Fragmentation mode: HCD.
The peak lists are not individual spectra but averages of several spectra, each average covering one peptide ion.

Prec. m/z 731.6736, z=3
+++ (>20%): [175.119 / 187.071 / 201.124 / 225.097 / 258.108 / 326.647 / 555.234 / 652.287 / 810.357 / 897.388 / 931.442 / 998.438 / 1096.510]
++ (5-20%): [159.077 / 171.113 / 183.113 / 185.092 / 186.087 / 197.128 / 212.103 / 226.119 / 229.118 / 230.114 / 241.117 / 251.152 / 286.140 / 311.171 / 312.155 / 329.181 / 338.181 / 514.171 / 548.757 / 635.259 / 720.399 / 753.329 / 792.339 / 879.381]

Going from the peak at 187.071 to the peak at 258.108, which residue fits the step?
Between the peaks lies a gap of 71.037, matching alanine (A), for which the residue mass is 71.037.

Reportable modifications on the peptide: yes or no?
Yes, this peptide carries deamidation on N2, carbamidomethylation on C9 and carbamidomethylation on C18.

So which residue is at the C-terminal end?
It is arginine (R).

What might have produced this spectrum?
AN(deam)AVLLHSC(cam)EVTSGTPGC(cam)YR
Confidence in the match: 0.99
Other contenders: none in contention

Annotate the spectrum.
159.077 is a2, 171.113 is AV internal, 175.119 is y1, 183.113 is VT-H2O internal, 187.071 is b2, 201.124 is VT internal, 225.097 is HS internal, 229.118 is EV internal, 230.114 is a3, 251.152 is LH internal, 258.108 is b3, 286.140 is N(deam)AV internal, 326.647 is y5²⁺, 338.181 is y2, 514.171 is HSC(cam)E internal, 548.757 is b10²⁺, 555.234 is y4, 635.259 is y5-NH3, 652.287 is y5, 720.399 is b7, 753.329 is y6, 792.339 is y7-H2O, 810.357 is y7, 879.381 is y8-H2O, 897.388 is y8, 998.438 is y9, 1096.510 is b10